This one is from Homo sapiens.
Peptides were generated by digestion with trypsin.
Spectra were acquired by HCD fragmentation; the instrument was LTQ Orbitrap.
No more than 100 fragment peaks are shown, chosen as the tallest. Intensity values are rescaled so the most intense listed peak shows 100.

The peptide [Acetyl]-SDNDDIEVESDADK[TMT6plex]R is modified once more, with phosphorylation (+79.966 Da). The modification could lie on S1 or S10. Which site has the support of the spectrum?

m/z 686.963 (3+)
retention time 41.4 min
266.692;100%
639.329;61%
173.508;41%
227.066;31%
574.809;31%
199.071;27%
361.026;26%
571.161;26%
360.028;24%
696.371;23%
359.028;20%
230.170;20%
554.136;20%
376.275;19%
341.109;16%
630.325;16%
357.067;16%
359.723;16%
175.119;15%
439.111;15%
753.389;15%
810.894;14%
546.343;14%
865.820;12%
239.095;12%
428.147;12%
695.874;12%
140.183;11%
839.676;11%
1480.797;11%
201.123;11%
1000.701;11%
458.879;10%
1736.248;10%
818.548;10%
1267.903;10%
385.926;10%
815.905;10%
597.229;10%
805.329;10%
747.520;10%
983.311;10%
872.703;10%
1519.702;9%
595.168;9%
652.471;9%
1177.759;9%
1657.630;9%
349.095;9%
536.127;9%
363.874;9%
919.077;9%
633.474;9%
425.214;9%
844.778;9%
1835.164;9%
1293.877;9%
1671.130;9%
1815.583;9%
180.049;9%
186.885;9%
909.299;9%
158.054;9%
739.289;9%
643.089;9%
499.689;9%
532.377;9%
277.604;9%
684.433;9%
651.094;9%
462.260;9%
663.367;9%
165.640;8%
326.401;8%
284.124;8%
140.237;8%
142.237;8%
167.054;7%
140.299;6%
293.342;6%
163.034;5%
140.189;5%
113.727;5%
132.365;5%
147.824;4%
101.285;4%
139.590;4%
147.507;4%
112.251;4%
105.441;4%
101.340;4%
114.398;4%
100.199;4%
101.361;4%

The modification sits at S1, so the peptide is [Acetyl]-S[Phospho]DNDDIEVESDADK[TMT6plex]R. The assignment to S1 agrees with y8^2+ at 574.809, y9^2+ at 639.329 and y11^2+ at 753.389, while the assignment to S10 does not.

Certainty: very strong, 99%
Annotated peaks:
175.119  y1
532.377  y2
266.692  y2^2+
359.723  y4^2+
574.809  y8^2+
639.329  y9^2+
695.874  y10^2+
753.389  y11^2+
810.894  y12^2+
630.325  y9-H2O^2+
227.066  b2-H3PO4
341.109  b3-H3PO4
571.161  b5-H3PO4
230.170  tag ion